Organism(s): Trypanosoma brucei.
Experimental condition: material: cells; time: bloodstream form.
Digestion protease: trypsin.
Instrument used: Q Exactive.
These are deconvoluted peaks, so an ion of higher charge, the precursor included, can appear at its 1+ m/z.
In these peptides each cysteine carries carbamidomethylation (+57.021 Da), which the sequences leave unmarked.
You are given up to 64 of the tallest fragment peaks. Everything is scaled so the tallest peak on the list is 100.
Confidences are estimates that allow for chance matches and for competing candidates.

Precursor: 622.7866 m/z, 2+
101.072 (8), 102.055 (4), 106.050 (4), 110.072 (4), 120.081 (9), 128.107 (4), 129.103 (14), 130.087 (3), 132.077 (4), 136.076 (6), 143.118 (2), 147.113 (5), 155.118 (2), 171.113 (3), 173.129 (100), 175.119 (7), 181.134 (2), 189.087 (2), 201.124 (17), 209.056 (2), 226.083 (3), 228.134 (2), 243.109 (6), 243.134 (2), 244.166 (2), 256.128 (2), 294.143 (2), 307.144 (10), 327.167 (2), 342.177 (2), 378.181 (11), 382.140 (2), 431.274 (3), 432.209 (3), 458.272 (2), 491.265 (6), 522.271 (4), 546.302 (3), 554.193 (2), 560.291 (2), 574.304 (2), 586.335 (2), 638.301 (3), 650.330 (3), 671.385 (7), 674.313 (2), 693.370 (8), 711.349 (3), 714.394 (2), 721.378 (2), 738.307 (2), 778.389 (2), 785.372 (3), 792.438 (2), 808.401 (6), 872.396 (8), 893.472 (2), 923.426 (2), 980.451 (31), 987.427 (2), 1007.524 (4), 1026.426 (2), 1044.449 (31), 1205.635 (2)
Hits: {"TVGDSFM(ox)IACK": "99%"}
Modifications: oxidation on M7 | Elemental formula: C52H85N13O18S2 | Theoretical neutral mass: 1243.5577 Da | Share of listed intensity explained: 65% | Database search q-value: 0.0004 | Source protein: Receptor-type adenylate cyclase GRESAG 4.2 (GRESAG 4.2, Q99396) | Species: Trypanosoma brucei | Order taken from the database: T1-V2
Peak identities: 173.13 [a2], 1044.45 [y9], 980.45 [y9-CH4SO], 201.12 [b2], 129.10 [y1-H2O], 378.18 [y3], 307.14 [y2], 120.08 [imm. F], 872.40 [y7], 808.40 [y7-CH4SO], 491.27 [y4], 147.11 [y1], 785.37 [y6], 638.30 [y5], 130.09 [y1-NH3], 987.43 [y8], 574.30 [y5-CH4SO], 923.43 [y8-CH4SO]